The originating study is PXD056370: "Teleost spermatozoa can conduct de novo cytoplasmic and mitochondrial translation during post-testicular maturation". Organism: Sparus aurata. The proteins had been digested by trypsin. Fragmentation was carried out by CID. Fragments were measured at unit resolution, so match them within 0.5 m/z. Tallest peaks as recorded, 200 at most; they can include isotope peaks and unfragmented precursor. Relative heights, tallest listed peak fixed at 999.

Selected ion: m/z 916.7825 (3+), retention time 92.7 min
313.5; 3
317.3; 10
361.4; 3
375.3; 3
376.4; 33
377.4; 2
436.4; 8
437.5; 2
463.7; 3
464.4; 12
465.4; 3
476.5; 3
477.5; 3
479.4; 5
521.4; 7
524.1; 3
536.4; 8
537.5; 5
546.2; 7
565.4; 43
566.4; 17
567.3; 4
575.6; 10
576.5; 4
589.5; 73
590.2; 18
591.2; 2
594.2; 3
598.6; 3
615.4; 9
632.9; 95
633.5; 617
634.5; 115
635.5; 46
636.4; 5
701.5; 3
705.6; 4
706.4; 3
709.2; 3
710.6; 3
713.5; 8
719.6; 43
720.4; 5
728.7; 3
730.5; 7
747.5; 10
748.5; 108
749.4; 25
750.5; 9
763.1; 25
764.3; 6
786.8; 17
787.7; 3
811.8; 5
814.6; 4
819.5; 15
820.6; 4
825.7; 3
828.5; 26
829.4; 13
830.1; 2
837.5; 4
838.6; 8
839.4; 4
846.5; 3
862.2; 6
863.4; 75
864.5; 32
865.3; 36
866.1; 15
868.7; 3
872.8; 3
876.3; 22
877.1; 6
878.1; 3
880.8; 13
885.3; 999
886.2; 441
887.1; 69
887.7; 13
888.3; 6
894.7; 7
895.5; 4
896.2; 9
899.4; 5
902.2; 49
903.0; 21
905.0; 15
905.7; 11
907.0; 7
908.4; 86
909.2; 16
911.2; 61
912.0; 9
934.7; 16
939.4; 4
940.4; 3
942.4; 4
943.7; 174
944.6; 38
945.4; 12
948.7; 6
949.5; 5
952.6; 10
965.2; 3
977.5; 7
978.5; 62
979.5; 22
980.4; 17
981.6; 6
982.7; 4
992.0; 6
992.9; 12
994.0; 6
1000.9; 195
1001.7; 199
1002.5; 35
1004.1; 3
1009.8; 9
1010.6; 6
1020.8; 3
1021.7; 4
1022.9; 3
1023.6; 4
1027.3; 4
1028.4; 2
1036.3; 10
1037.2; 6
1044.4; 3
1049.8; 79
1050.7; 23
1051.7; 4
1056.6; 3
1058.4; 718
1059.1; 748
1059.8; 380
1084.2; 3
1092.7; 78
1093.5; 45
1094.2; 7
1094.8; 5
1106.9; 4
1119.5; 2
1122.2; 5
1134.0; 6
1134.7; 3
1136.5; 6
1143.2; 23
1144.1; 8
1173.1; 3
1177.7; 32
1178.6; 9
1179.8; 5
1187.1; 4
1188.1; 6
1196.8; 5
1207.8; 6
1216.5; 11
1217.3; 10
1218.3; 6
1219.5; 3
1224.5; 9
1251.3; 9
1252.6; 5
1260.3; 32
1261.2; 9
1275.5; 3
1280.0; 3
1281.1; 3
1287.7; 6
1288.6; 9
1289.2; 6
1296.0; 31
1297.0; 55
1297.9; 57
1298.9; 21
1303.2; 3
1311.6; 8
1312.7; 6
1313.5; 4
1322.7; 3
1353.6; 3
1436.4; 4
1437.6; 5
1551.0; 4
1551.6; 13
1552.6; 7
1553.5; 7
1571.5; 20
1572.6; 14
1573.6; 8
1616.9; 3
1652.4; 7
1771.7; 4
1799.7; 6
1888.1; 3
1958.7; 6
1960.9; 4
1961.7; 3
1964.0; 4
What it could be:
1. (+229.16)-SFTPTGK(+229.16)PYSMDDDDPC(+57.02)K(+229.16): confident, 99%
Mods: a TMT 6/10/11-plex tag on the N-terminus, a TMT 6/10/11-plex tag on K7, carbamidomethylation on C17 and a TMT 6/10/11-plex tag on K18
Intensity explained: 37%
Backbone bonds with an ion: 11 of 17
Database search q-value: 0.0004
Protein's organism: Sparus aurata
What each peak is:
| m/z | ion |
|---|---|
| 1058.4 | b15++ |
| 633.5 | y3 |
| 1000.9 | b14++ |
| 943.7 | b13++ |
| 634.5 | y3 isotope |
| 748.5 | y4 |
| 1092.7 | y15++ |
| 863.4 | y5 |
| 589.5 | b7++ |
| 978.5 | y6 |
| 1093.5 | y7 |
| 719.6 | b9++ |
| 565.4 | b3 |
| 376.4 | y1 |
| 864.5 | y5 isotope |
| 1177.7 | b7 |
| 828.5 | b11++ |
| 763.1 | b10++ |
| 749.4 | y4 isotope |
| 1143.2 | y16++ |
| 979.5 | y6 isotope |
| 1571.5 | y11 |
| 566.4 | b3 isotope |
| 1572.6 | y11 isotope |
| 1178.6 | b7 isotope |
| 377.4 | y1 isotope |